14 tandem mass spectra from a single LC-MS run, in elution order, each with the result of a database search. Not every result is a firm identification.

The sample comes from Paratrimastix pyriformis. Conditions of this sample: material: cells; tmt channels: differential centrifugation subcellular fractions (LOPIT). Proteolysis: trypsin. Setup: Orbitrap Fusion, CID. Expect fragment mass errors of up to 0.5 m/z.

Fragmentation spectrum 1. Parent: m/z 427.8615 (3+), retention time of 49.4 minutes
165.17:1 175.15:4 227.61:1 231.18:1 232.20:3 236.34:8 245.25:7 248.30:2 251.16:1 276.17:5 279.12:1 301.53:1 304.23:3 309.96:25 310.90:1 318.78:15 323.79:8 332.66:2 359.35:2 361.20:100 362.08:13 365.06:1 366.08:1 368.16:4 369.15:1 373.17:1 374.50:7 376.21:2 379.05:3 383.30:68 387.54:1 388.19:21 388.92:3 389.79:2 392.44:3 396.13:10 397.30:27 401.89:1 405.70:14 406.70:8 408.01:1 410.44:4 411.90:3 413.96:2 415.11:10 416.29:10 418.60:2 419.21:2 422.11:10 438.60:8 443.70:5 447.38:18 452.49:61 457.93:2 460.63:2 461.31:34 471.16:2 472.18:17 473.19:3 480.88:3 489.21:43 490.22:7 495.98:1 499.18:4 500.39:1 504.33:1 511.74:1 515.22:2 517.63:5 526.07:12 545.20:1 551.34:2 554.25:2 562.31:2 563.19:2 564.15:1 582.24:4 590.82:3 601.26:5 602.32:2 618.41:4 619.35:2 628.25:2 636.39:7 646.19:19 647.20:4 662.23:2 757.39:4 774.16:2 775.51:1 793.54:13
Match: TEHMFFQGER
Estimated probability: 99%
Other contenders: none in contention
Formula: C56H80N16O17S
Taxon: Paratrimastix pyriformis
Measured neutral mass: 1280.563 Da
Order not shown by the fragments: none
Fragment ions: 175.15 = y_1, 304.23 = y_2, 361.20 = y_3, 489.21 = y_4, 636.39 = y_5, 318.78 = y_5 2+, 526.07 = y_8 2+, 590.82 = y_9 2+, 368.16 = b_3, 499.18 = b_4, 646.19 = b_5, 323.79 = b_5 2+, 793.54 = b_6, 397.30 = b_6 2+, 461.31 = b_7 2+, 554.25 = b_9 2+, 472.18 = y_4-NH3, 383.30 = y_6-H2O 2+, 452.49 = b_7-H2O 2+, 388.19 = b_6-H2O 2+ or y_9-H2O 3+, 422.11 = prec-H2O 3+, 362.08 = y_3 13C, 369.15 = b_3 13C, 473.19 = y_4-NH3 13C, 490.22 = y_4 13C, 647.20 = b_5 13C

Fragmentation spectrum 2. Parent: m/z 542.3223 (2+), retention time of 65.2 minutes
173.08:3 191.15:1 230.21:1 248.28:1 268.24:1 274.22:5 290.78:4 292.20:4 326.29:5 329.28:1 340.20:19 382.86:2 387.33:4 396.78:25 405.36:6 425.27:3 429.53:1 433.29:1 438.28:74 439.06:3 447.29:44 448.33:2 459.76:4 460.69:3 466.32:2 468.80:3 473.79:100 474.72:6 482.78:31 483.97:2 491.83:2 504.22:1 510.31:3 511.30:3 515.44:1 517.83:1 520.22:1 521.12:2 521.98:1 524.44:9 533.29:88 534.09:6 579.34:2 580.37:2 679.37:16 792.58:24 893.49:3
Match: [+229.1629]-VHNVLTAT
Estimated probability: 99%
Other contenders: none in contention
Formula: C45[13C]4H83N12[15N]O14
Taxon: Paratrimastix pyriformis
Measured neutral mass: 1082.630 Da
Order not shown by the fragments: V1-N3
Fragment ions: 191.15 = y_2, 292.20 = y_3, 405.36 = y_4, 580.37 = b_3, 679.37 = b_4, 340.20 = b_4 2+, 792.58 = b_5, 396.78 = b_5 2+, 893.49 = b_6, 447.29 = b_6 2+, 482.78 = b_7 2+, 173.08 = y_2-H2O, 274.22 = y_3-H2O, 387.33 = y_4-H2O, 438.28 = a_2, 533.29 = prec-H2O 2+

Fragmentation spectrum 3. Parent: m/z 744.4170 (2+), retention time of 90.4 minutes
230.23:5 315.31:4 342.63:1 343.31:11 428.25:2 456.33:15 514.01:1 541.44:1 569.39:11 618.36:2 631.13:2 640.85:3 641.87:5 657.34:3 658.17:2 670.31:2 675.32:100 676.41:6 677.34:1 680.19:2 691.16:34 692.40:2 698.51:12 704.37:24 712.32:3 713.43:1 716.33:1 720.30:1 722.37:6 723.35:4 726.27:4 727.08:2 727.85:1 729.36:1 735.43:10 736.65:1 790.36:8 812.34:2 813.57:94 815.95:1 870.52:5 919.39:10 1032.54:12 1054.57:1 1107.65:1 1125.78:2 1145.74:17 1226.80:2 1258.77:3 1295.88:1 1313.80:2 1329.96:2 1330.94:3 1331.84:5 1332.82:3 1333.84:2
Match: [+229.1629]-LLIEN[+0.9840]GPSATSR
Estimated probability: 99%
Other contenders: none in contention
Formula: C61[13C]4H111N16[15N]O22
Taxon: Paratrimastix pyriformis
Measured neutral mass: 1486.819 Da
Order not shown by the fragments: P7-S8, A9-T10
Fragment ions: 618.36 = y_6, 675.32 = y_7, 790.36 = y_8, 919.39 = y_9, 1032.54 = y_10, 1145.74 = y_11, 343.31 = b_1, 456.33 = b_2, 569.39 = b_3, 698.51 = b_4, 813.57 = b_5, 870.52 = b_6, 1054.57 = b_8, 1226.80 = b_10, 1313.80 = b_11, 657.34 = y_7-H2O, 1107.65 = b_9-H2O, 315.31 = a_1, 541.44 = a_3, 735.43 = prec-H2O 2+, 676.41 = y_7 13C

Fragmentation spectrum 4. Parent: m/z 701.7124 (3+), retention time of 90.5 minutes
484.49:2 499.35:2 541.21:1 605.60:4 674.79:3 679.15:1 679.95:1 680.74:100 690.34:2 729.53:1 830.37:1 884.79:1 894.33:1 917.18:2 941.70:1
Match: [+229.1629]-VRPGEAQLEFTM[+15.9949]LNPR
Estimated probability: 90%
Other contenders: none in contention
Formula: C89[13C]4H152N25[15N]O27S
Taxon: Paratrimastix pyriformis
Measured neutral mass: 2102.115 Da
Order not shown by the fragments: V1-Q7, L8-E9, F10-R16
Fragment ions: 484.49 = b_7 2+, 605.60 = b_9 2+

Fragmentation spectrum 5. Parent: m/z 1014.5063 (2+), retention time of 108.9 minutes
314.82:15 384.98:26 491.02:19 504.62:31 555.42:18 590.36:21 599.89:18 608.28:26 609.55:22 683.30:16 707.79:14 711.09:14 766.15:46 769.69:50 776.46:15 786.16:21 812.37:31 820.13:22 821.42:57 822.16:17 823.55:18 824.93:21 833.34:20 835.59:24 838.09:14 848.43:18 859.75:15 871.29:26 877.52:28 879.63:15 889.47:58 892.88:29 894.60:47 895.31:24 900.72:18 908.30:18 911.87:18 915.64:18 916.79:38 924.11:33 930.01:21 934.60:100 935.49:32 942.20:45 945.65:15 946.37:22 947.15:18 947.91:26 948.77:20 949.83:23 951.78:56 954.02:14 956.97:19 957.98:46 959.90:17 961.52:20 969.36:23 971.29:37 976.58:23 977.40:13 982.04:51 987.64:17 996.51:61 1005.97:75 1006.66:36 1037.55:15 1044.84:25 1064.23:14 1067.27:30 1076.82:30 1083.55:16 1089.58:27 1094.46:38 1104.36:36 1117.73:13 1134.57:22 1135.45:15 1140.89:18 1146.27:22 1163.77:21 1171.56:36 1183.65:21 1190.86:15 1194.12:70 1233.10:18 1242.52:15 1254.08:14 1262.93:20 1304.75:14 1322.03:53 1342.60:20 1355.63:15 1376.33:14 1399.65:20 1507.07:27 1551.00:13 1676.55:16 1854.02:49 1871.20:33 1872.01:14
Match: [+229.1629]-YTNVNLAEQPFMSQ[+0.9840]R
Estimated probability: 90%
Other contenders: none in contention
Formula: C86[13C]4H139N22[15N]O28S
Measured neutral mass: 2026.998 Da
Order not shown by the fragments: Y1-N3, A7-E8, P10-Q14
Fragment ions: 766.15 = y_6, 894.60 = y_7, 1094.46 = y_9, 1322.03 = y_11, 711.09 = y_12 2+, 608.28 = b_3, 821.42 = b_5, 934.60 = b_6, 1134.57 = b_8, 1262.93 = b_9, 1854.02 = b_14, 877.52 = y_7-NH3, 1304.75 = y_11-NH3, 590.36 = b_3-H2O, 987.64 = b_7-H2O, 1117.73 = b_8-NH3, 1005.97 = prec-H2O 2+, 935.49 = b_6 13C, 1135.45 = b_8 13C

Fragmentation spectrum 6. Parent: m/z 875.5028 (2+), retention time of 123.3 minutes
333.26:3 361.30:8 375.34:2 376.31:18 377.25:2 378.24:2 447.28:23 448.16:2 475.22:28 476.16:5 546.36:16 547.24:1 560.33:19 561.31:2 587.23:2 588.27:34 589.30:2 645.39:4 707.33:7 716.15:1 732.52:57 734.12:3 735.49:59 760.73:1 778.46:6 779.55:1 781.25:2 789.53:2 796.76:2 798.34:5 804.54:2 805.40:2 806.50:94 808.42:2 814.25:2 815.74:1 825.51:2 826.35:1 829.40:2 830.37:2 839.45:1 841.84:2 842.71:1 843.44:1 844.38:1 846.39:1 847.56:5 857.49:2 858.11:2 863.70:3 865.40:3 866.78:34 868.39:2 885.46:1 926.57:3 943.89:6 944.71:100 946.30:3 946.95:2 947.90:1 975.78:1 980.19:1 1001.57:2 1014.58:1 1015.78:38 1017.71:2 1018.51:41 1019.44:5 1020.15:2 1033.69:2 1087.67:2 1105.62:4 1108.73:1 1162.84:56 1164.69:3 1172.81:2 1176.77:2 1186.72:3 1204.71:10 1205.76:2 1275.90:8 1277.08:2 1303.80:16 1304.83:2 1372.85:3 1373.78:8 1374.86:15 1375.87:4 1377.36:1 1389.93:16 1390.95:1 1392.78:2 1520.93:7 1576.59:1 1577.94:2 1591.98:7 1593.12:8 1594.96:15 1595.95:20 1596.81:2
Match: [+229.1629]-MNIFAPN[+0.9840]SVVAK[+229.1629]
Estimated probability: 99%
Other contenders: none in contention
Formula: C74[13C]8H134N16[15N]2O21S
Taxon: Paratrimastix pyriformis
Measured neutral mass: 1748.991 Da
Order not shown by the fragments: none
Fragment ions: 376.31 = y_1, 546.36 = y_3, 645.39 = y_4, 732.52 = y_5, 847.56 = y_6, 944.71 = y_7, 1015.78 = y_8, 1162.84 = y_9, 1275.90 = y_10, 1389.93 = y_11, 361.30 = b_1, 475.22 = b_2, 588.27 = b_3, 735.49 = b_4, 806.50 = b_5, 1018.51 = b_7, 1105.62 = b_8, 1204.71 = b_9, 1303.80 = b_10, 1374.86 = b_11, 926.57 = y_7-H2O, 1372.85 = y_11-NH3, 1001.57 = b_7-NH3, 1186.72 = b_9-H2O, 333.26 = a_1, 560.33 = a_3, 778.46 = a_5, 447.28 = y_2 or a_2, 866.78 = prec-H2O 2+, 377.25 = y_1 13C, 476.16 = b_2 13C, 547.24 = y_3 13C, 589.30 = b_3 13C, 1019.44 = b_7 13C, 1205.76 = b_9 13C, 1277.08 = y_10 13C, 1304.83 = b_10 13C, 1375.87 = b_11 13C, 1390.95 = y_11 13C

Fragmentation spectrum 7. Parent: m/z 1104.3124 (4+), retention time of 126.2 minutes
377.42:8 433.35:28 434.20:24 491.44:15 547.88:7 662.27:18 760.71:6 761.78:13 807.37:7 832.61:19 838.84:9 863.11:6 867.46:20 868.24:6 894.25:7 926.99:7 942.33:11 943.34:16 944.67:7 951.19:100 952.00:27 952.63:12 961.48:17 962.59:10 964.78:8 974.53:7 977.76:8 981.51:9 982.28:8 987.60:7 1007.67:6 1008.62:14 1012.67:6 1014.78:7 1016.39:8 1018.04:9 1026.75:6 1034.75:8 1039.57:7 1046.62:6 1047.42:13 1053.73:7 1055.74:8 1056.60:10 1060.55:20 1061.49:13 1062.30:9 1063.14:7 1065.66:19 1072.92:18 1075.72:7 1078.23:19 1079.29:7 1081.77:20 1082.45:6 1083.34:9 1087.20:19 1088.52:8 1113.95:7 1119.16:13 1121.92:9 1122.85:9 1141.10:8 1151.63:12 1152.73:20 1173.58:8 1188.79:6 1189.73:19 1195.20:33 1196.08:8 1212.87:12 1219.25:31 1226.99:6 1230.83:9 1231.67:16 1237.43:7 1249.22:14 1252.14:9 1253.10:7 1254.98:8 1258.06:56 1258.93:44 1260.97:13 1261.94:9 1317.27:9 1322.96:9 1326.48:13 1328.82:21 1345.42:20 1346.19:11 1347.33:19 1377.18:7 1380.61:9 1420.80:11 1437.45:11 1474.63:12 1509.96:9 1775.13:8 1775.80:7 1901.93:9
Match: [+229.1629]-GRLPVN[+0.9840]NQTMQSTQDPMIFAGGDLAGSHSIVEAVNDGK[+229.1629]
Estimated probability: 80%
Other contenders: [+229.1629]-GRLPVNN[+0.9840]QTMQSTQDPMIFAGGDLAGSHSIVEAVNDGK[+229.1629], probability 5%
These differ only in where the modification sits.
Taxon: Paratrimastix pyriformis
Measured neutral mass: 4413.220 Da
Fragment ions (top candidate): 433.35 = y_2, 662.27 = y_4, 832.61 = y_6, 961.48 = y_7, 1060.55 = y_8, 1173.58 = y_9, 1087.20 = y_20 2+, 1258.06 = y_23 2+, 838.84 = y_23 3+, 867.46 = b_6, 981.51 = b_7, 491.44 = b_7 2+, 951.19 = b_15 2+, 1195.20 = b_19 2+, 1230.83 = b_20 2+, 1345.42 = b_23 2+, 1437.45 = b_25 2+, 1119.16 = b_30 3+, 1380.61 = y_11-NH3, 1078.23 = y_20-H2O 2+, 1420.80 = y_26-H2O 2+, 962.59 = y_7 13C, 1061.49 = y_8 13C

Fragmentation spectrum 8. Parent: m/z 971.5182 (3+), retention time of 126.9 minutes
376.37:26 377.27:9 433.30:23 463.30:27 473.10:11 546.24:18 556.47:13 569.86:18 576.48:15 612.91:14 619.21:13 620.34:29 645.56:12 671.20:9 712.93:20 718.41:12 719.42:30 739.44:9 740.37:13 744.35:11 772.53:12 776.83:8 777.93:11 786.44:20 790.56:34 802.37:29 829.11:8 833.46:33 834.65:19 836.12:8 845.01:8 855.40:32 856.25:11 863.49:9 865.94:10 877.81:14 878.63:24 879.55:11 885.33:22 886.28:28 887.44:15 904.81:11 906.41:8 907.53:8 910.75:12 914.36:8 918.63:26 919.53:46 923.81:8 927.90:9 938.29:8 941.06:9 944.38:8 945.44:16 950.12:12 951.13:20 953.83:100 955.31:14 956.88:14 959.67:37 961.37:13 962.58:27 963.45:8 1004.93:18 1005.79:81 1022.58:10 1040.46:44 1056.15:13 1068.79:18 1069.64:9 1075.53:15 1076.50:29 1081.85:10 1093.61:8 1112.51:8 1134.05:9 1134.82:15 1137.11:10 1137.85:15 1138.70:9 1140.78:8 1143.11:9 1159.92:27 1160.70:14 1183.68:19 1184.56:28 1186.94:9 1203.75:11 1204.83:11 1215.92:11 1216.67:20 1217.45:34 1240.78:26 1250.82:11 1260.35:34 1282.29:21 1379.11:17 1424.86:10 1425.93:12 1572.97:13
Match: [+229.1629]-NETLDATHLAEFHQIEGMVIGK[+229.1629] isolated at M+1
Estimated probability: 85%
Other contenders: [+229.1629]-NETLDATHLAEFHQ[+0.9840]IEGMVIGK[+229.1629], probability 10%
The extra dalton could be deamidation or an isotope peak.
Formula: C123[13C]8H209N31[15N]2O39S
Taxon: Paratrimastix pyriformis
Measured neutral mass: 2911.533 Da (M+1 peak)
Order not shown by the fragments: N1-D5, A6-H8, L9-E11
Fragment ions (top candidate): 376.37 = y_1, 433.30 = y_2, 645.56 = y_4, 833.46 = y_6, 962.58 = y_7, 1075.53 = y_8, 1203.75 = y_9, 744.35 = y_11 2+, 802.37 = b_5, 556.47 = b_8 2+, 786.44 = b_12 2+, 1040.46 = b_16 2+, 1068.79 = b_17 2+, 1134.05 = b_18 2+, 1183.68 = b_19 2+, 546.24 = y_3 or a_3, 712.93 = b_11 2+ or b_17 3+, 855.40 = b_13 2+ or b_6-H2O, 377.27 = y_1 13C, 834.65 = y_6 13C, 963.45 = y_7 13C

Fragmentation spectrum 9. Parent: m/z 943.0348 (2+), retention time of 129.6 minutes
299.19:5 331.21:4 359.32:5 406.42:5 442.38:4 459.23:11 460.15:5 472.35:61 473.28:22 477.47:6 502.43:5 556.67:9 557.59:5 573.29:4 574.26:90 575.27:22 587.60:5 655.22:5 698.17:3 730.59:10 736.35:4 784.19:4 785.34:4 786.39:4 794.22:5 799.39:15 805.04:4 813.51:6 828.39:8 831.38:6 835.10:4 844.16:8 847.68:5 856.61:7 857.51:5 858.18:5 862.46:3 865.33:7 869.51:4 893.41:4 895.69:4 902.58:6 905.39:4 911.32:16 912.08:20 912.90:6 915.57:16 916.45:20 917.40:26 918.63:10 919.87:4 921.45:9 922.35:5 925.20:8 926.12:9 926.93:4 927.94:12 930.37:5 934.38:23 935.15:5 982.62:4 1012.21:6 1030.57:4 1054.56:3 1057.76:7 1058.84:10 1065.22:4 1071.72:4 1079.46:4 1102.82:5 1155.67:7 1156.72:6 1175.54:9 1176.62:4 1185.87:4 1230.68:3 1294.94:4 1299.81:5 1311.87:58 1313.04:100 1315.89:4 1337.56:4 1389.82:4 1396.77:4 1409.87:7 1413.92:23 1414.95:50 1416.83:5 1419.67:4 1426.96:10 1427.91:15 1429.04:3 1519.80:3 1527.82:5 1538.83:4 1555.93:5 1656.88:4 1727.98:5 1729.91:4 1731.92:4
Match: [+229.1629]-TQN[+0.9840]GVTIIGAIDLPSR
Estimated probability: 99%
Other contenders: none in contention
Formula: C79[13C]4H142N21[15N]O27
Taxon: Paratrimastix pyriformis
Measured neutral mass: 1884.055 Da
Order not shown by the fragments: G4-V5, T6-I8, G9-A10, P14-R16
Fragment ions: 359.32 = y_3, 472.35 = y_4, 587.60 = y_5, 1155.67 = y_11, 1311.87 = y_13, 1426.96 = y_14, 331.21 = b_1, 459.23 = b_2, 574.26 = b_3, 730.59 = b_5, 1057.76 = b_8, 1185.87 = b_10, 1413.92 = b_12, 1409.87 = y_14-NH3, 442.38 = b_2-NH3, 813.51 = b_6-H2O, 1396.77 = b_12-NH3, 916.45 = a_7, 934.38 = prec-H2O 2+, 473.28 = y_4 13C, 575.27 = b_3 13C, 1156.72 = y_11 13C

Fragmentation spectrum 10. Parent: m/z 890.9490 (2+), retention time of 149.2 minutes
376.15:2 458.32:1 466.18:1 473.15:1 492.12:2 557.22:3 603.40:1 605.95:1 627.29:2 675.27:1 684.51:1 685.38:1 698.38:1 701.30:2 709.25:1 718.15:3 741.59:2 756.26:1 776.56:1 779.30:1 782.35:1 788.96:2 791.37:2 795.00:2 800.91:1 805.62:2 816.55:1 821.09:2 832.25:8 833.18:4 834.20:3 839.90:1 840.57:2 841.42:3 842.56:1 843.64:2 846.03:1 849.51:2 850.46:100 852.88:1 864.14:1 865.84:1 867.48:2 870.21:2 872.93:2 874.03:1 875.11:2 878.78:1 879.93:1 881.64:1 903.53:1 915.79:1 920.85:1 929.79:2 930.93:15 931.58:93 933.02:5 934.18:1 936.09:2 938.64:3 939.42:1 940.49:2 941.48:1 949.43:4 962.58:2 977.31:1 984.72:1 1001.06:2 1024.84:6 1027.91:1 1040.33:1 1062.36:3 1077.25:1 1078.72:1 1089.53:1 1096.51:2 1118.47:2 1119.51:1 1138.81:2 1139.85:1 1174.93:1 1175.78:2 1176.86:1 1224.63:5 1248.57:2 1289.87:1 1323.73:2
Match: [+229.1629]-DIVQFVPFNQC[+57.0215]AN
Estimated probability: 99%
Other contenders: none in contention
Formula: C77[13C]4H122N19[15N]O23S
Taxon: Paratrimastix pyriformis
Measured neutral mass: 1779.883 Da
Order not shown by the fragments: D1-V3, Q4-F5, P7-N13
Fragment ions: 850.46 = y_7, 949.43 = y_8, 1224.63 = y_10, 557.22 = b_3, 931.58 = b_6

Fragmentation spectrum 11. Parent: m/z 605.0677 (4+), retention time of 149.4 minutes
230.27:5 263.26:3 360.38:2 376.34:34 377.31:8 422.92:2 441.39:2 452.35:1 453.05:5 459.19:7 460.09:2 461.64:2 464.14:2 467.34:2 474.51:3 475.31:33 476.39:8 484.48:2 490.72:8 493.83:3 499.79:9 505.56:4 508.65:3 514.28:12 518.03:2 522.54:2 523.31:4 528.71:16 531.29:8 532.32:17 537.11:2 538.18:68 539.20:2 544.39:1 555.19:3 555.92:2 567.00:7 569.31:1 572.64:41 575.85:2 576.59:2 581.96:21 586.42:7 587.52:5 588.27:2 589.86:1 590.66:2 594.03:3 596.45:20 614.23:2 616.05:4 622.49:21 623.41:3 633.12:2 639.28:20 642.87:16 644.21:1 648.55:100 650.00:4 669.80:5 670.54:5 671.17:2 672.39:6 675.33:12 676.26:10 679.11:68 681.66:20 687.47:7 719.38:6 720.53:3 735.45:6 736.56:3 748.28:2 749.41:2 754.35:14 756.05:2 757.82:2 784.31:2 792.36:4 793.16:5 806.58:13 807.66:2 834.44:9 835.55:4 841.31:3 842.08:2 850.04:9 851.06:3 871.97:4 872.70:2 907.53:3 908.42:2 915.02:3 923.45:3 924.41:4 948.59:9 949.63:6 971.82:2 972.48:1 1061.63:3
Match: [+229.1629]-AGTIFDNIIVANDMAEVK[+229.1629] plus a calcium ion in place of two protons (+37.947 Da), site not determined
Estimated probability: 90%
Other contenders: none in contention
Taxon: Paratrimastix pyriformis
Measured neutral mass: 2416.242 Da
Fragment ions: 376.34 = y_1, 475.31 = y_2, 675.33 = y_4, 622.49 = y_9 2+, 679.11 = y_10 2+, 735.45 = y_11 2+, 850.04 = y_13 2+, 459.19 = b_3, 719.38 = b_5, 834.44 = b_6, 948.59 = b_7, 1061.63 = b_8, 586.42 = y_3-H2O, 572.64 = b_4 or y_8 2+, 806.58 = y_5 or b_13 2+, 377.31 = y_1 13C, 460.09 = b_3 13C, 476.39 = y_2 13C, 720.53 = b_5 13C, 835.55 = b_6 13C, 949.63 = b_7 13C

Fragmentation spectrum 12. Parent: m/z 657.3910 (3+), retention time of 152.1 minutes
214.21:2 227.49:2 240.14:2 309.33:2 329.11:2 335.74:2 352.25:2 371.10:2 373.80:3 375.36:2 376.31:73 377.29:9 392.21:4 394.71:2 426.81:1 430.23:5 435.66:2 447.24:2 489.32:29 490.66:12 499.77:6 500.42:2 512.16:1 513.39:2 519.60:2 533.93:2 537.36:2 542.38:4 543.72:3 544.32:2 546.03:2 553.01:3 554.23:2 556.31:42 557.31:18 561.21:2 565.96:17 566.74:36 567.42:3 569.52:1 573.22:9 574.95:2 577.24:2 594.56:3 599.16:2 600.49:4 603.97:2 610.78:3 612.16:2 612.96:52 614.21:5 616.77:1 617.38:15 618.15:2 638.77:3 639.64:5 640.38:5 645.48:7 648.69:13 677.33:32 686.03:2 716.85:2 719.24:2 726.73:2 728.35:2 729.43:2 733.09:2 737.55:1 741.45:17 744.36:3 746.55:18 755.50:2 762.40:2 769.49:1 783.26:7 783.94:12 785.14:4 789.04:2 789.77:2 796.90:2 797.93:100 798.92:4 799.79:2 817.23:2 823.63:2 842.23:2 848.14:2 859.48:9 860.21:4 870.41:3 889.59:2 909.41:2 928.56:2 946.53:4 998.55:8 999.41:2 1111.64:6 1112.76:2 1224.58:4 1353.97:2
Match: [+229.1629]-DVEPISQLLEQIK[+229.1629]
Estimated probability: 99%
Other contenders: none in contention
Formula: C83[13C]8H154N18[15N]2O27
Taxon: Paratrimastix pyriformis
Measured neutral mass: 1969.151 Da
Order not shown by the fragments: D1-E3, P4-I5
Fragment ions: 376.31 = y_1, 489.32 = y_2, 617.38 = y_3, 309.33 = y_3 2+, 746.55 = y_4, 373.80 = y_4 2+, 859.48 = y_5, 430.23 = y_5 2+, 594.56 = y_8 2+, 573.22 = b_3, 783.26 = b_5, 870.41 = b_6, 998.55 = b_7, 499.77 = b_7 2+, 1111.64 = b_8, 556.31 = b_8 2+, 1224.58 = b_9, 612.96 = b_9 2+, 677.33 = b_10 2+, 741.45 = b_11 2+, 797.93 = b_12 2+, 728.35 = y_4-H2O, 490.66 = b_7-H2O 2+, 377.29 = y_1 13C, 999.41 = b_7 13C, 1112.76 = b_8 13C

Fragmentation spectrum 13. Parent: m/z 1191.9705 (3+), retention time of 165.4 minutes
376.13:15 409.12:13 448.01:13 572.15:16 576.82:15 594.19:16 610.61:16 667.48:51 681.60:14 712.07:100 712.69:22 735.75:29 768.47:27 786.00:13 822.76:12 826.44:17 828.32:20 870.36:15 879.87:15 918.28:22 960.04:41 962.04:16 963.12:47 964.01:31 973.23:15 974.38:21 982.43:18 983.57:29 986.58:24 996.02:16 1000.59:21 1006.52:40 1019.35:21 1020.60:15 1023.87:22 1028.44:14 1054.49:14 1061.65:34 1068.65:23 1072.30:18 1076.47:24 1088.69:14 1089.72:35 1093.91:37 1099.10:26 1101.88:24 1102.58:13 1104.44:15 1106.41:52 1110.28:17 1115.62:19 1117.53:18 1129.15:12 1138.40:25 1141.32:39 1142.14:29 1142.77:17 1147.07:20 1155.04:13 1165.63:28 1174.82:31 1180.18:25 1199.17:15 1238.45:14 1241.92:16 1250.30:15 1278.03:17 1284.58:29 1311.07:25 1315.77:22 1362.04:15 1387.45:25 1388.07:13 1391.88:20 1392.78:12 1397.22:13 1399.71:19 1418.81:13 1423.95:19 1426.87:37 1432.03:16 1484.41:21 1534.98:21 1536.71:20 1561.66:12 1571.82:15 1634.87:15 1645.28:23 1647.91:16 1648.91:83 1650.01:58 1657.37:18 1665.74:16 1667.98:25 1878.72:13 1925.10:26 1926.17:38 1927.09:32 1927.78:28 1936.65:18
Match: [+229.1629]-LNHFEIPASLALLPC[+57.0215]PFPEEFVTPTM[+15.9949]K[+229.1629] isolated at M+1
Estimated probability: 99%
Other contenders: none in contention
Formula: C161[13C]8H260N34[15N]2O44S2
Taxon: Paratrimastix pyriformis
Measured neutral mass: 3572.890 Da (M+1 peak)
Order not shown by the fragments: L1-H3, F4-E5, P7-A11, P14-C15, F17-E20, F21-T23, P24-M26
Fragment ions: 376.13 = y_1, 1068.65 = y_7, 786.00 = y_11 2+, 1667.98 = y_12, 1925.10 = y_14, 963.12 = y_14 2+, 1076.47 = y_16 2+, 594.19 = b_3, 870.36 = b_5, 983.57 = b_6, 712.07 = b_11 2+, 768.47 = b_12 2+, 1648.91 = b_13, 1426.87 = b_23 2+, 1650.01 = b_13 13C

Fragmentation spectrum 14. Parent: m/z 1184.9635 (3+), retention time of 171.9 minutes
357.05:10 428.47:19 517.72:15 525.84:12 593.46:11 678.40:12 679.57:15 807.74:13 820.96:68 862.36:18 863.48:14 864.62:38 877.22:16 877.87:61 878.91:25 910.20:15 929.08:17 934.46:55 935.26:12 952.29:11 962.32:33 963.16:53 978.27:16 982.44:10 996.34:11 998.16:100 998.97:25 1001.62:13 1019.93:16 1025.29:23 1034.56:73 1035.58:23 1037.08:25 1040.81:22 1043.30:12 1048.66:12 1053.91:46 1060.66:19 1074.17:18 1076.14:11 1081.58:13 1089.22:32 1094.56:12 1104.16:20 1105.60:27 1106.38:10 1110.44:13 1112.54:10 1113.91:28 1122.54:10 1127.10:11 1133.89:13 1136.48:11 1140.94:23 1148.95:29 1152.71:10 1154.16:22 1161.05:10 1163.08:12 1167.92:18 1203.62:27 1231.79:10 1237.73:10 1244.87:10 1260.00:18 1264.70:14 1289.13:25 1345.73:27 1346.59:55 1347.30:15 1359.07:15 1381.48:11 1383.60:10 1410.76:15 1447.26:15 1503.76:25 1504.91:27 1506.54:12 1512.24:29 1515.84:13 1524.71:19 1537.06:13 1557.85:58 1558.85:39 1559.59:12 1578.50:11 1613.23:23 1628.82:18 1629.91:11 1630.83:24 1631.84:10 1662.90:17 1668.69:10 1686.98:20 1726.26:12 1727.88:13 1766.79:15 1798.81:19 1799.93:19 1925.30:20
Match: [+229.1629]-VYSVWVAPC[+57.0215]VLHLLGAPDAALLDAGC[+57.0215]TAVQR isolated at M+1
Estimated probability: 95%
Other contenders: none in contention
Formula: C157[13C]4H256N41[15N]O44S2
Taxon: Paratrimastix pyriformis
Measured neutral mass: 3551.869 Da (M+1 peak)
Order not shown by the fragments: V1-V4, V6-A7, P8-V10, P17-D18, L22-D23, G25-R31
Fragment ions: 862.36 = y_8, 1203.62 = y_11, 1345.73 = y_13, 1557.85 = y_15, 1628.82 = y_16, 1798.81 = y_18, 1025.29 = y_20 2+, 1081.58 = y_21 2+, 1260.00 = y_24 2+, 678.40 = b_4, 864.62 = b_5, 1034.56 = b_7, 1503.76 = b_11, 820.96 = b_12 2+, 877.87 = b_13 2+, 934.46 = b_14 2+, 962.32 = b_15 2+, 998.16 = b_16 2+, 1104.16 = b_18 2+, 1231.79 = b_21 2+, 1381.48 = b_24 2+, 1035.58 = b_7 13C, 1504.91 = b_11 13C, 1558.85 = y_15 13C, 1629.91 = y_16 13C, 1799.93 = y_18 13C